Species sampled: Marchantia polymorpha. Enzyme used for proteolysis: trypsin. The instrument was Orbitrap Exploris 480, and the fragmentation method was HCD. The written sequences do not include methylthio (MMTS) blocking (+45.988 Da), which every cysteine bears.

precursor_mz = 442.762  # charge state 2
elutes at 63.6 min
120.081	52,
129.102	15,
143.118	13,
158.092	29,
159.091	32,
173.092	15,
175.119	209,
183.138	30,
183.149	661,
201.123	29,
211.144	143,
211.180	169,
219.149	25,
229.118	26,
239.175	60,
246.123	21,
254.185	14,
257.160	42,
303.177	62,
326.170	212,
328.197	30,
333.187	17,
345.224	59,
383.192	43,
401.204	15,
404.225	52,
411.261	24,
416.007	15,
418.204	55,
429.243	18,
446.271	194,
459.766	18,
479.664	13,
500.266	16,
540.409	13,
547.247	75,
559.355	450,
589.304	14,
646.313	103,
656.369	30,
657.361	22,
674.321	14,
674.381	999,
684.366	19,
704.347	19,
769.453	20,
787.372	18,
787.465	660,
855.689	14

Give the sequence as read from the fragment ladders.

A neutral mass of 883.509 Da follows from the precursor at m/z 442.762 with charge 2+.

Reading from the C-terminal end, the y series starts at water plus a proton (19.018):
y1 175.119: +156.101 = R
y3 345.224: +170.105 = a gap (could be A + V, or G + L/I, in either order)
y4 446.271: +101.047 = T
y5 559.355: +113.084 = L/I
y6 674.381: +115.026 = D
y7 787.465: +113.084 = L/I
Mass difference, last y ion to MH+: 97.05 = P

b series | from N-terminus | start H+ (1.007):
b2 211.144: +210.137 = a gap (could be L/I + P, in either order)
b3 326.170: +115.026 = D

What the steps support is PLDLT[gap 170.105]R; they leave the rest open. I and L are not distinguished.

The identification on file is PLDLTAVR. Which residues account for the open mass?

AV accounts for the 170.105 gap (calc. 170.106).
The peptide's calculated mass is 883.513 Da.

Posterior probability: 0.99
Explained peaks:
  158.09 y1-NH3
  173.09 int TA
  175.12 y1
  183.15 a2
  201.12 int LD-CO
  211.14 b2
  229.12 int LD
  257.16 y2-NH3
  326.17 b3
  328.20 y3-NH3
  345.22 y3
  401.20 int DLTA
  429.24 y4-NH3
  446.27 y4
  559.36 y5
  656.37 y6-H2O
  657.36 y6-NH3
  674.38 y6
  769.45 y7-H2O
  787.47 y7